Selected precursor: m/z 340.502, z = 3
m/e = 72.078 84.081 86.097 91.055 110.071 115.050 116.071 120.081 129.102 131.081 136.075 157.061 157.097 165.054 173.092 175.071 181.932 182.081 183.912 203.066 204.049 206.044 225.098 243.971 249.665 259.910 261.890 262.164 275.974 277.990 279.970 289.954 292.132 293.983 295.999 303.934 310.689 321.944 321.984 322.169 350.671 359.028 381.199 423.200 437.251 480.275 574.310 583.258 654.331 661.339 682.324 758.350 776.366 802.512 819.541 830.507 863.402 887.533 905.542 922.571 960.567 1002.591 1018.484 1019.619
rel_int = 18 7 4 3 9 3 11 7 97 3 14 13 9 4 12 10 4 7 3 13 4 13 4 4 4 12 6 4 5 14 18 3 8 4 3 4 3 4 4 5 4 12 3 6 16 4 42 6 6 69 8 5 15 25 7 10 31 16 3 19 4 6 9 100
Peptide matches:
#1 GVSDSHRVY - 99%
Modifications: none | Backbone bonds with an ion: 6 of 8 | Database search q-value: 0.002 | Protein match: Liprin-beta-2 (PPFIBP2, Q8ND30) | Residues whose order the peaks leave open: G1-V2, R7-V8
Fragment assignments: a2 129.102, y5 661.339, y4 574.310, y7 863.402, y3 437.251, y6 776.366, imm(Y) 136.075, internal SD 203.066, internal SD-CO 175.071, imm(H) 110.071, b2 157.097, b6^2 292.132, y1 182.081, b6 583.258, y7-H2O^2 423.200, y6-H2O 758.350, y5-H2O^2 322.169, internal SH 225.098, internal SHR 381.199

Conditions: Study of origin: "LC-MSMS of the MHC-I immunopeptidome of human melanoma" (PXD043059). Material from Homo sapiens was analysed. No digest: the peptides were measured without adding a protease. Tandem mass spectra were obtained on orbitrap.